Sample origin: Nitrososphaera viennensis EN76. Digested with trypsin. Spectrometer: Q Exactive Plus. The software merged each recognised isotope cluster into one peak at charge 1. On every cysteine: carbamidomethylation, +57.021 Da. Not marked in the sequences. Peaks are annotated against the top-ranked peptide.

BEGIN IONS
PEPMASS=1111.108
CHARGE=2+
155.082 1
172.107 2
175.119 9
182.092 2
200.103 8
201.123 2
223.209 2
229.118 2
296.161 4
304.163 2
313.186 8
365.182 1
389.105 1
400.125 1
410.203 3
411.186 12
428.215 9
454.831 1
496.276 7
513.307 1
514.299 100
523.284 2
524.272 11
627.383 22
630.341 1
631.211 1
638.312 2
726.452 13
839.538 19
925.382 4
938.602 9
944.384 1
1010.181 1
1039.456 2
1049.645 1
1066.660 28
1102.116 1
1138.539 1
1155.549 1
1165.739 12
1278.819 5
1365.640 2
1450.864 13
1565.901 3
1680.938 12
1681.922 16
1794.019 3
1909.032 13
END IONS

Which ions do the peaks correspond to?
y1 +R at 175.119 | y2 +E at 304.163 | y4 +PI at 514.299 | y5 +I at 627.383 | y6 +V at 726.452 | y7 +I at 839.538 | y8 +V at 938.602 | y9 +Q at 1066.660 | y10 +V at 1165.739 | y11 +L at 1278.819 | y13 +GD at 1450.864 | y14 +D at 1565.901 | y15 +D at 1680.938 | y16 +I at 1794.019 | y17 +D at 1909.032 | b2 +QA at 200.103 | b3 +L at 313.186 | b4 +D at 428.215 | b11 at 1155.549 | y9-NH3 at 1049.645 | b2-H2O at 182.092 | b3-NH3 at 296.161 | b4-H2O at 410.203 | b4-NH3 at 411.186 | b5-H2O at 523.284 | b5-NH3 at 524.272 | b6-H2O at 638.312 | b9-H2O at 925.382 | b10-NH3 at 1039.456 | b11-NH3 at 1138.539 | b13-NH3 at 1365.640 | a2 at 172.107 | precursor-H2O++ at 1102.116 | int(LD-CO) at 201.123 | int(LD) at 229.118

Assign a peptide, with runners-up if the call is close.
QALDIDDGDLVQVIVIPIER, 0.99

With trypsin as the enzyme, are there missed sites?
No, none.

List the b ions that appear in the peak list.
b2, b3, b4 and b11.

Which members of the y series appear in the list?
y1, y2, y4, y5, y6, y7, y8, y9, y10, y11, y13, y14, y15, y16 and y17.

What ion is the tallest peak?
At m/z 514.299: y4, corresponding to the last 4 residues (PIER), charge 1+.